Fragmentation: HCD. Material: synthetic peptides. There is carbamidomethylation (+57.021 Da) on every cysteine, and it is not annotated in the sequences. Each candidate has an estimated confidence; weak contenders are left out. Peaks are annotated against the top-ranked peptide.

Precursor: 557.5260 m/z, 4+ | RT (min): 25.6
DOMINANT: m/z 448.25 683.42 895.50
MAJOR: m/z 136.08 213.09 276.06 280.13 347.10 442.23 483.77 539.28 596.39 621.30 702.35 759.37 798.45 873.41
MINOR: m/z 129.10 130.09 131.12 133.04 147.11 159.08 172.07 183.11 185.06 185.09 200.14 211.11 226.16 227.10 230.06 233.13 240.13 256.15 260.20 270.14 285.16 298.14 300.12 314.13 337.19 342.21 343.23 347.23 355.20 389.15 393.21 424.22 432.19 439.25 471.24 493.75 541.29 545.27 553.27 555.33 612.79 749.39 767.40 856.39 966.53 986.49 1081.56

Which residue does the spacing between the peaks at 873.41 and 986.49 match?
The gap is 113.08, which matches leucine or isoleucine (L/I), residue mass 113.08.

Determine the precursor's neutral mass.
Mass (neutral) 2226.075 Da, computed as (m/z − 1.00728) × 4.

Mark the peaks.
y(8)^2+ = 448.25 | y(8) = 895.50 | y(6) = 683.42 | b(8) = 873.41 | internal CD = 276.06 | b(4) = 442.23 | y(7) = 798.45 | y(9)^2+ = 483.77 | internal CDA = 347.10 | y(5) = 596.39 | imm(Y) = 136.08 | b(7) = 759.37 | b(6) = 702.35 | y(11)^2+ = 621.30 | b(5) = 539.28 | internal PD = 213.09 | y(1)-H2O = 129.10 | y(10)^2+ = 541.29 | imm(C(cam)) = 133.04 | y(1) = 147.11 | y(9) = 966.53 | y(8)-H2O^2+ = 439.25 | y(6)^2+ = 342.21 | b(4)-H2O = 424.22 | internal GN = 172.07 | internal GNL = 285.16 | y(1)-NH3 = 130.09 | b(8)-NH3 = 856.39 | y(10) = 1081.56 | internal PES = 314.13 | b(2) = 226.16 | b(3) = 355.20 | internal PDS = 300.12 | y(3) = 343.23 | internal SP = 185.09 | b(3)-H2O = 337.19 | internal PYGN = 432.19 | b(9)^2+ = 493.75 | b(9) = 986.49 | b(5)^2+ = 270.14 | internal PYGNL = 545.27 | y(11)-NH3^2+ = 612.79 | precursor-NH3^4+ = 553.27 | internal LCD = 389.15 | internal PE = 227.10

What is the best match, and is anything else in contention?
1. KPESPYGNLCDAPDSPRPVK (secure, 99%)

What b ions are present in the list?
b2, b3, b4, b5, b6, b7, b8 and b9.